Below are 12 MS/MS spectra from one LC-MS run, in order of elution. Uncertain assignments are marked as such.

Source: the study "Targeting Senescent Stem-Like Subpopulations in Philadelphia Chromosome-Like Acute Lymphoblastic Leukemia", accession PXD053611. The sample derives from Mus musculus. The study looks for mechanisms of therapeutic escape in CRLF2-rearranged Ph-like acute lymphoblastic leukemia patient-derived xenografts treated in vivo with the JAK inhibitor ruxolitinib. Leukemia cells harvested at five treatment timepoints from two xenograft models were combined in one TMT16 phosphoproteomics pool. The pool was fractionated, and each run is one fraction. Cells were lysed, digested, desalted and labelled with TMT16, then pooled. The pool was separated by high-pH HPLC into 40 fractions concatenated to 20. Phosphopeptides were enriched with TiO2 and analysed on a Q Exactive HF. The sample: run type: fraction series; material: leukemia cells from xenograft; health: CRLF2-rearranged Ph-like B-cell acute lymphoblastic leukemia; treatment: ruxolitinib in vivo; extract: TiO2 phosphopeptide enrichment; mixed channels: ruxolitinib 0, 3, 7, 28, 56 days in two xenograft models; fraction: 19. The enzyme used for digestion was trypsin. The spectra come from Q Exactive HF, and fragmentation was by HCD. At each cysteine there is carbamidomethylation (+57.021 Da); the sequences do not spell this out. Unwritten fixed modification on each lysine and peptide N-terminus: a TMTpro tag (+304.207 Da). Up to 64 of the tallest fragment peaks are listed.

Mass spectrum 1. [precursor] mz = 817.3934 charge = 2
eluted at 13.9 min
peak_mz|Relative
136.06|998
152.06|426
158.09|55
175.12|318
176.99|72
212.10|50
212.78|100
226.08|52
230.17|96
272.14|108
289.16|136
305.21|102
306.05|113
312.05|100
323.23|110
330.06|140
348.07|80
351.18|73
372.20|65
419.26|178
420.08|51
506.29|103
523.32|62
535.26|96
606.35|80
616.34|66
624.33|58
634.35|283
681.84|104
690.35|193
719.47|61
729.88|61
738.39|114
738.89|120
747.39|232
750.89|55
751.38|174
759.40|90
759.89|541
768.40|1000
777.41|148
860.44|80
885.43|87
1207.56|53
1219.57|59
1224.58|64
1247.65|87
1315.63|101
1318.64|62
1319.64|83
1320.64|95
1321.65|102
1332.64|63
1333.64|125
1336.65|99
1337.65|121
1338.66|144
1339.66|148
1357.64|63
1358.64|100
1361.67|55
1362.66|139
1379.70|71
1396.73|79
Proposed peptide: NSQPNRYT(ph)NR [99%]
Mass error: +1.7 ppm
Intensity explained: 30%
Peak identities: 768.40 = precursor-H3PO4 2+, 175.12 = y1, 634.35 = b3, 419.26 = b1, 289.16 = y2, 272.14 = y2-NH3, 506.29 = b2, 305.21 = intact tag, 535.26 = y4-H3PO4, 1247.65 = b8-H3PO4, 606.35 = a3, 616.34 = b3-H2O, 372.20 = y3-H3PO4, 624.33 = b8-H3PO4 2+, 158.09 = y1-NH3

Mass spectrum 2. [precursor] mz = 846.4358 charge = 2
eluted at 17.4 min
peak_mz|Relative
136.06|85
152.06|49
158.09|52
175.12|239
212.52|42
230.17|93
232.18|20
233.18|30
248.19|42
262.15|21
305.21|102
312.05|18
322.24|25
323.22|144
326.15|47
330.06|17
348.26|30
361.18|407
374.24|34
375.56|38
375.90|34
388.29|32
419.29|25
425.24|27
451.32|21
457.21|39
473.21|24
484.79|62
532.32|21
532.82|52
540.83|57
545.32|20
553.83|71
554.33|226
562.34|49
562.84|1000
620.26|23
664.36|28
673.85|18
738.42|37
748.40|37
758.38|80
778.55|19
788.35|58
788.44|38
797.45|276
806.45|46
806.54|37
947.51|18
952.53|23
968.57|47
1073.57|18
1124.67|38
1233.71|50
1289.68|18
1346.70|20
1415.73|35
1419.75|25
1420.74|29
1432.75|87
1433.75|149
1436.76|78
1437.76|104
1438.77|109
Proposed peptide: S(ph)KPAGSDGER [90%]
Mass error: +2.0 ppm
Intensity explained: 27%
Peak identities: 361.18 = y3, 797.45 = precursor-H3PO4 2+, 175.12 = y1, 305.21 = intact tag, 788.35 = y8, 158.09 = y1-NH3, 1233.71 = b7-H3PO4, 806.54 = b2-H3PO4, 1420.74 = b9-H3PO4 M+1, 1419.75 = b9-H3PO4, 620.26 = y6

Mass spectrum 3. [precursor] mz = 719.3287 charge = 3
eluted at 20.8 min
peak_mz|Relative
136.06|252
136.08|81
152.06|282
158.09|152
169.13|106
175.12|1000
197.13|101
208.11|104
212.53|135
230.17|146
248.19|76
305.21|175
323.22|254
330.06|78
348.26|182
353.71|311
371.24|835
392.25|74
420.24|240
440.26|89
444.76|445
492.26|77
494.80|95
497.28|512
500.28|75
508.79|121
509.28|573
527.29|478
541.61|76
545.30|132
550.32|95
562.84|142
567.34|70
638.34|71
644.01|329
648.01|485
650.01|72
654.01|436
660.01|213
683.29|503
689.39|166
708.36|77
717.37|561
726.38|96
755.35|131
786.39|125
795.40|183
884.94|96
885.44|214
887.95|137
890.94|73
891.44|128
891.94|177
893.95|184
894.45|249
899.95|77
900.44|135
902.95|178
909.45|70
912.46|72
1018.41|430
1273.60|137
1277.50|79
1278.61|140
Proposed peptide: SSARLS(ph)QSSQDSS(ph)PVR [95%]
Mass error: +0.5 ppm
Intensity explained: 33%
Peak identities: 175.12 = y1, 371.24 = y3, 717.37 = b11-H3PO4 2+, 527.29 = y5-H3PO4, 444.76 = b6-H3PO4 2+, 353.71 = b4 2+, 305.21 = intact tag, 689.39 = b4-NH3, 158.09 = y1-NH3, 508.79 = b7-H3PO4 2+, 550.32 = b3, 440.26 = y4-H3PO4, 392.25 = b1

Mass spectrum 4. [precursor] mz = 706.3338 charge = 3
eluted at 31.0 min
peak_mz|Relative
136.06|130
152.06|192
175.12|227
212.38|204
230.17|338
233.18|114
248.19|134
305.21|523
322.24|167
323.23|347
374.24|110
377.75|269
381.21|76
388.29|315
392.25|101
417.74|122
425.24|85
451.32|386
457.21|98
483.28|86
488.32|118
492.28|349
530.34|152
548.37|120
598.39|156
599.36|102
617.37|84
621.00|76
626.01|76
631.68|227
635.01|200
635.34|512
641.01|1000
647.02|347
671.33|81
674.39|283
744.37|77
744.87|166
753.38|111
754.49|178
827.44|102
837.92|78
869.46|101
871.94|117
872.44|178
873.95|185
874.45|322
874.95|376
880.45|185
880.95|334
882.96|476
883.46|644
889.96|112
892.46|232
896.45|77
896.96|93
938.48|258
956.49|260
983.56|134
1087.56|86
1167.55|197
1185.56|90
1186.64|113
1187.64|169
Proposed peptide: SRS(ph)HS(ph)DNDRFK [70%]; alternatively S(ph)RSHS(ph)DNDRFK [20%]
The doubt is over which residue is modified.
Peak identities (first sequence): 305.21 = intact tag, 451.32 = y1, 492.28 = y5 2+, 377.75 = y3 2+, 754.49 = y3, 598.39 = y2, 530.34 = b2-H2O, 983.56 = y5, 392.25 = b1, 483.28 = y5-H2O 2+, 617.37 = b3-H3PO4

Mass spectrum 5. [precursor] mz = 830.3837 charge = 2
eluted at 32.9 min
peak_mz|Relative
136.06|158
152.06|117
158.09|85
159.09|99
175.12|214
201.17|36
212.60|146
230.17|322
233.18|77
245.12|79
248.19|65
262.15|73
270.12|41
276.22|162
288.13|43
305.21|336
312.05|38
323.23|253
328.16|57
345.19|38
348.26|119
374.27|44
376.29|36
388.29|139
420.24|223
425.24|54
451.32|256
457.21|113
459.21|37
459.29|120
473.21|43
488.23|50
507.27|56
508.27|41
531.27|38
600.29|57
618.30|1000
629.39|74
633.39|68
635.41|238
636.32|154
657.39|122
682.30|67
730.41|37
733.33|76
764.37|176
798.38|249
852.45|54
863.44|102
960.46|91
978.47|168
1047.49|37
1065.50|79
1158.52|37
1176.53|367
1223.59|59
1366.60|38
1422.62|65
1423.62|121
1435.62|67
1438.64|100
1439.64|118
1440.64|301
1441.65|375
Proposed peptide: DSEQVDSWM(ox)SR [98%]
Mass error: -0.1 ppm
Intensity explained: 46%
Peak identities: 618.30 = b3-H2O, 1176.53 = y10-CH4SO, 305.21 = intact tag, 798.38 = precursor-CH4SO 2+, 420.24 = b1, 175.12 = y1, 764.37 = b4, 978.47 = b6, 636.32 = b3, 863.44 = b5, 159.09 = imm W, 960.46 = b6-H2O, 158.09 = y1-NH3, 1065.50 = b7, 245.12 = y2-NH3, 733.33 = y6-CH4SO, 262.15 = y2, 682.30 = y5, 507.27 = b2, 531.27 = y4-CH4SO, 345.19 = y3-CH4SO, 1047.49 = b7-H2O

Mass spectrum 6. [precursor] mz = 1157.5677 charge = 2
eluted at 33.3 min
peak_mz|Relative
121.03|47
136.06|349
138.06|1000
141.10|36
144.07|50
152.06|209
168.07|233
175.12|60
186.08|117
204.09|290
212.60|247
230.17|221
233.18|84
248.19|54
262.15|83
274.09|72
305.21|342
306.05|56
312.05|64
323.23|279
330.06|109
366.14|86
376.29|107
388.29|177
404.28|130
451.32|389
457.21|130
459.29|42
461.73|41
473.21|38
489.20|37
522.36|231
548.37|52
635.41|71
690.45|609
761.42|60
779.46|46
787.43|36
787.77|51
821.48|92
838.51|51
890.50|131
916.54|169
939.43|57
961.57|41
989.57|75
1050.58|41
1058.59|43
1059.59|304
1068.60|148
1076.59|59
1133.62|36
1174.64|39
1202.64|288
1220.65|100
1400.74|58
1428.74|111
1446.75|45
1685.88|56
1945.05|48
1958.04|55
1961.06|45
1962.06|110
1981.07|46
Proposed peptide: VSSSRS(ph)VSGS(ph)PEPAAK [60%]; alternatively VSSSRSVS(ph)GS(ph)PEPAAK [30%]
The doubt is over which residue is modified.
Peak identities (first sequence): 690.45 = y4, 451.32 = y1, 305.21 = intact tag, 522.36 = y2, 916.54 = y6, 890.50 = b6-H3PO4, 404.28 = b1, 376.29 = a1, 821.48 = b5, 989.57 = b7-H3PO4, 1133.62 = b9-H3PO4

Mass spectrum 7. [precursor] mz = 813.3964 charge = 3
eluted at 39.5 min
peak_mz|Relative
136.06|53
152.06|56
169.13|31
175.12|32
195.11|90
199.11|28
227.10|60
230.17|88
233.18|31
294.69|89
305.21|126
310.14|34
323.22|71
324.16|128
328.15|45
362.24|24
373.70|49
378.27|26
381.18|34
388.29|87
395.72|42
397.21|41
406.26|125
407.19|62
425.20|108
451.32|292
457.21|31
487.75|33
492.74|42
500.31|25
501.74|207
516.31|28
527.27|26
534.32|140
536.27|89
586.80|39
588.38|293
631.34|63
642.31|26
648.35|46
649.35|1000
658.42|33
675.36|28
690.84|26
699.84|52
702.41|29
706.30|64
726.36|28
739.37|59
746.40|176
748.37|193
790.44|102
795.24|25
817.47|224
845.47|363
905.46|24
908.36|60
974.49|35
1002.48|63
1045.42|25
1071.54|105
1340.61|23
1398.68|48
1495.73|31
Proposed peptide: TQDPVPPETPS(ph)DSDHK [99%]
Mass error: +0.6 ppm
Intensity explained: 73%
Peak identities: 649.35 = b3, 845.47 = b5, 588.38 = y2, 451.32 = y1, 817.47 = a5, 748.37 = y11-H3PO4 2+, 746.40 = b4, 534.32 = b2, 324.16 = int PPE, 305.21 = intact tag, 406.26 = b1, 425.20 = int PPET, 1071.54 = y7-H3PO4, 790.44 = y4, 195.11 = int PP, 294.69 = y2 2+, 536.27 = y7-H3PO4 2+, 631.34 = b3-H2O, 227.10 = int PE, 699.84 = y10-H3PO4 2+, 1398.68 = y10-H3PO4, 328.15 = int PET, 395.72 = y4 2+, 586.80 = y8-H3PO4 2+, 974.49 = y6-H3PO4, 310.14 = int PET-H2O, 487.75 = y6-H3PO4 2+, 1495.73 = y11-H3PO4, 199.11 = int TP, 516.31 = b2-H2O, 378.27 = a1, 905.46 = y5

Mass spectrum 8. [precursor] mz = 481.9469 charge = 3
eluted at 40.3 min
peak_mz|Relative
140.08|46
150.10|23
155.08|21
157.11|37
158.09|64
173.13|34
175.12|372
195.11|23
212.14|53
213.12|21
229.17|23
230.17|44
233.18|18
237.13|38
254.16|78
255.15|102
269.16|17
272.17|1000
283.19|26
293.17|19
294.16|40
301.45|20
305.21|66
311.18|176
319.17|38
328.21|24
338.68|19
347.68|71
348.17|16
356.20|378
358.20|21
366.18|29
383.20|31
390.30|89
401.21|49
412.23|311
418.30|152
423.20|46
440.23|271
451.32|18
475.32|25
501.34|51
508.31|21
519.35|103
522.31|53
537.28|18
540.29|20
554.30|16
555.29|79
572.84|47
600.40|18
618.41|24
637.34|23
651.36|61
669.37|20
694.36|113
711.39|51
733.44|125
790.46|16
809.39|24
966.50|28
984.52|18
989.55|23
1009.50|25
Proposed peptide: ITVDGPREPR [99%]
Mass error: +1.6 ppm
Intensity explained: 74%
Peak identities: 272.17 = y2, 356.20 = y6 2+, 175.12 = y1, 440.23 = int GPRE, 311.18 = int GPR, 418.30 = b1, 733.44 = b4, 694.36 = y6-NH3, 519.35 = b2, 255.15 = y2-NH3, 390.30 = a1, 254.16 = y2-H2O, 347.68 = y6-NH3 2+, 305.21 = intact tag, 158.09 = y1-NH3, 522.31 = b7 2+, 711.39 = y6, 501.34 = b2-H2O, 401.21 = y3, 319.17 = y5-NH3 2+, 157.11 = y1-H2O, 383.20 = y3-H2O, 1009.50 = y9-NH3, 809.39 = y7-NH3, 618.41 = b3, 637.34 = y5-NH3, 155.08 = int GP, 540.29 = y4-NH3, 600.40 = b3-H2O, 790.46 = b5

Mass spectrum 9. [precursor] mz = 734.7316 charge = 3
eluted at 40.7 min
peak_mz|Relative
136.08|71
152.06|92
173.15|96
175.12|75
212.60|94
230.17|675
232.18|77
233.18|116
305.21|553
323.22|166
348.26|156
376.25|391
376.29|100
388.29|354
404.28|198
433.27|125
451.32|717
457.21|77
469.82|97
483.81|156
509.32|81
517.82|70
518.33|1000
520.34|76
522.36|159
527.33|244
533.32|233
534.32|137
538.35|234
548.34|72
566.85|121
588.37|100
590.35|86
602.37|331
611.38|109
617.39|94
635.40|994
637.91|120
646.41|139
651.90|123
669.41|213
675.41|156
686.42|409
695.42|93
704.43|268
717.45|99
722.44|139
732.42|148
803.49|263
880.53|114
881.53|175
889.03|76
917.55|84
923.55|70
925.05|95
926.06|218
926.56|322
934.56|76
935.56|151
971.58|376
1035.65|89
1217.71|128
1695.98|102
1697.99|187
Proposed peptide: AGTKS(ph)PAVS(ph)PSK [99%]
Mass error: +2.3 ppm
Intensity explained: 48%
Peak identities: 518.33 = b5-H3PO4 2+, 635.40 = y3, 451.32 = y1, 305.21 = intact tag, 376.25 = b1, 971.58 = y7-H3PO4, 602.37 = b7-H3PO4 2+, 704.43 = y4-H3PO4, 803.49 = y5-H3PO4, 538.35 = y2, 348.26 = a1, 483.81 = b4 2+, 534.32 = b3, 433.27 = b2, 651.90 = b8-H3PO4 2+, 566.85 = b6-H3PO4 2+, 617.39 = y3-H2O, 1035.65 = b5-H3PO4, 520.34 = y2-H2O

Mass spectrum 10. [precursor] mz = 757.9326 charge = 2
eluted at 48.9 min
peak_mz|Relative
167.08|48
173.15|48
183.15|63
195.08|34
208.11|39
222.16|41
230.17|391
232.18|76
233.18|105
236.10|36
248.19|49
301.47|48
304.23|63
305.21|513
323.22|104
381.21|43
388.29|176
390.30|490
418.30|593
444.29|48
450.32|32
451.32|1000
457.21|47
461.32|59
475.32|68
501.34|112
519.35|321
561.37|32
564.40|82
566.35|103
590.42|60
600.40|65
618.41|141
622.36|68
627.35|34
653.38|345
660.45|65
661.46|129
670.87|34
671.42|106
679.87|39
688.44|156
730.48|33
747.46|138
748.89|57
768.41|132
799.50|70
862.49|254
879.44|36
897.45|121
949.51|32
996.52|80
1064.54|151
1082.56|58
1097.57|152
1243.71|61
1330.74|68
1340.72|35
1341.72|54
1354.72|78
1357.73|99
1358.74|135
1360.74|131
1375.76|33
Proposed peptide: ITVEDSDK [99%]
Mass error: +1.4 ppm
Intensity explained: 60%
Peak identities: 451.32 = y1, 418.30 = b1, 305.21 = intact tag, 390.30 = a1, 653.38 = y3, 519.35 = b2, 862.49 = b5, 1097.57 = y7, 1064.54 = b7, 618.41 = b3, 747.46 = b4, 768.41 = y4, 897.45 = y5, 501.34 = b2-H2O, 566.35 = y2, 996.52 = y6, 600.40 = b3-H2O, 590.42 = a3, 879.44 = y5-H2O, 949.51 = b6

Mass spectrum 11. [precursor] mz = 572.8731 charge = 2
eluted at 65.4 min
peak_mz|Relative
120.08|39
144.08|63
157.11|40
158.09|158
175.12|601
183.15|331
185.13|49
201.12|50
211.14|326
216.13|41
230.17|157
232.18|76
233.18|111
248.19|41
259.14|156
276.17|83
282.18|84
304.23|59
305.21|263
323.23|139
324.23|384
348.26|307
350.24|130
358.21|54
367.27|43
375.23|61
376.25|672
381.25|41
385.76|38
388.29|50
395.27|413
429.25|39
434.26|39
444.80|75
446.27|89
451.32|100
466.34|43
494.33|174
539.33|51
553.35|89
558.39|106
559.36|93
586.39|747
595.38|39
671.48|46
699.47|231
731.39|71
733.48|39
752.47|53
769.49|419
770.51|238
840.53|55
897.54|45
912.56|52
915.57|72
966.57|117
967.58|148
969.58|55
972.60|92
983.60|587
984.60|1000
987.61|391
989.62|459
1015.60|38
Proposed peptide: APIIAVTR [99%]
Mass error: +1.4 ppm
Intensity explained: 50%
Peak identities: 586.39 = b3, 376.25 = b1, 175.12 = y1, 769.49 = y7, 395.27 = int PIIA, 324.23 = int PII, 348.26 = a1, 305.21 = intact tag, 770.51 = b5, 699.47 = b4, 494.33 = int PIIAV, 158.09 = y1-NH3, 259.14 = y2-NH3, 558.39 = a3, 559.36 = y5, 446.27 = y4, 276.17 = y2, 375.23 = y3, 358.21 = y3-NH3, 752.47 = y7-NH3, 671.48 = a4, 157.11 = y1-H2O, 429.25 = y4-NH3, 595.38 = int PIIAVT

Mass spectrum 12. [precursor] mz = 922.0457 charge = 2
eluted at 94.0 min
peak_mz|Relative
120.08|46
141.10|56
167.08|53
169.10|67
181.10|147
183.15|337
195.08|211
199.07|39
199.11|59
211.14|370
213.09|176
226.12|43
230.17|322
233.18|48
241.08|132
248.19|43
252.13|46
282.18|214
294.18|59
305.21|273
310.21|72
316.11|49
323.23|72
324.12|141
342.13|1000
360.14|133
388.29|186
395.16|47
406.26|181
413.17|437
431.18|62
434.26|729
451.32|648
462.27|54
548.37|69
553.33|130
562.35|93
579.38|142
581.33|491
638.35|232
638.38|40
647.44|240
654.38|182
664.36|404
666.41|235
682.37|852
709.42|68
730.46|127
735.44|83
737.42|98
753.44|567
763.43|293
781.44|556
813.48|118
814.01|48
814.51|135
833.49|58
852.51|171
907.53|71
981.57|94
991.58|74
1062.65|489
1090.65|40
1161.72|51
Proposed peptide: EFTVPIVSSQK [99%]
Mass error: +1.1 ppm
Intensity explained: 59%
Peak identities: 682.37 = b3, 434.26 = b1, 451.32 = y1, 753.44 = y4, 781.44 = b4, 581.33 = b2, 1062.65 = y7, 664.36 = b3-H2O, 211.14 = int PI, 183.15 = int PI-CO, 763.43 = b4-H2O, 305.21 = intact tag, 666.41 = y3, 654.38 = a3, 406.26 = a1, 852.51 = y5, 579.38 = y2, 553.33 = a2, 562.35 = y2-NH3, 735.44 = y4-H2O, 991.58 = b6, 310.21 = int VPI, 1161.72 = y8, 120.08 = imm F, 1090.65 = b7